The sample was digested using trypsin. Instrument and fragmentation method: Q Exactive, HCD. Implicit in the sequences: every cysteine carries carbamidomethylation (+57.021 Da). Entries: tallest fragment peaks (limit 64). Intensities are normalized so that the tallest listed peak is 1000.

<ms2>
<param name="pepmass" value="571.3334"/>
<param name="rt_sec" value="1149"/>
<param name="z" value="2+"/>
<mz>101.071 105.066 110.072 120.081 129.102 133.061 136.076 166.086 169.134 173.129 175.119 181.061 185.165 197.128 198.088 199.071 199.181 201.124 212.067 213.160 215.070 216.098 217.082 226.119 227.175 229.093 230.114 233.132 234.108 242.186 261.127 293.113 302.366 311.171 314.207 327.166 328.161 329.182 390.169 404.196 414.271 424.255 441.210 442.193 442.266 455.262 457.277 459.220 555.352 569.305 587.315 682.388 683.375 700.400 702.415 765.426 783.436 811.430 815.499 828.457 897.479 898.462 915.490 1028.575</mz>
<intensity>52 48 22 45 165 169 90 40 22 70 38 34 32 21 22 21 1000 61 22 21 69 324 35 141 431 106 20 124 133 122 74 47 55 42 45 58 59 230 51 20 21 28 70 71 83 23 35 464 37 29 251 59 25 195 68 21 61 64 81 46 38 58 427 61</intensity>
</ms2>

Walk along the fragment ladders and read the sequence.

Since the precursor at m/z 571.3334 has charge 2+, its neutral mass is 1140.652 Da.

The y ions, taken from the C-terminus, build up from water plus a proton (19.018):
y1 133.061: +114.043 = N
y2 234.108: +101.047 = T
y4 459.220: +225.112 = possibly P + Q (order not shown)
y5 587.315: +128.095 = K
y6 700.400: +113.085 = L/I
y7 828.457: +128.057 = Q
y8 915.490: +87.033 = S
y9 1028.575: +113.085 = L/I
The whole peptide (MH+) lies 113.08 above the last y ion, matching L/I

b ions: N-terminus first, starting mass one proton (1.007):
b2 227.175: +226.168 = a mass that would fit L/I + L/I
b3 314.207: +87.032 = S
b4 442.266: +128.059 = Q
b5 555.352: +113.086 = L/I

That gives LLSQLK<gap 225.112>TN; these steps do not settle the rest. L is written for L/I.

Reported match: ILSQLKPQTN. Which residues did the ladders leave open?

225.112 = PQ (calculated 225.111)
Total: 1140.650 Da calculated, 1140.652 Da from the precursor.

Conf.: 99%
Marked peaks:
mz,ion
101.071,imm Q
133.061,y1
173.129,int LS-CO
199.181,a2
201.124,int LS
216.098,y2-H2O
217.082,y2-NH3
226.119,int PQ
227.175,b2
230.114,int QT
234.108,y2
242.186,int LK
311.171,int LSQ-H2O
314.207,b3
327.166,int PQT
329.182,int LSQ
414.271,a4
424.255,b4-H2O
441.210,y4-H2O
442.193,y4-NH3
442.266,b4
455.262,int KPQT
457.277,int SQLK
459.220,y4
555.352,b5
569.305,y5-H2O
587.315,y5
682.388,y6-H2O
683.375,y6-NH3
700.400,y6
811.430,y7-NH3
828.457,y7
897.479,y8-H2O
898.462,y8-NH3
915.490,y8
1028.575,y9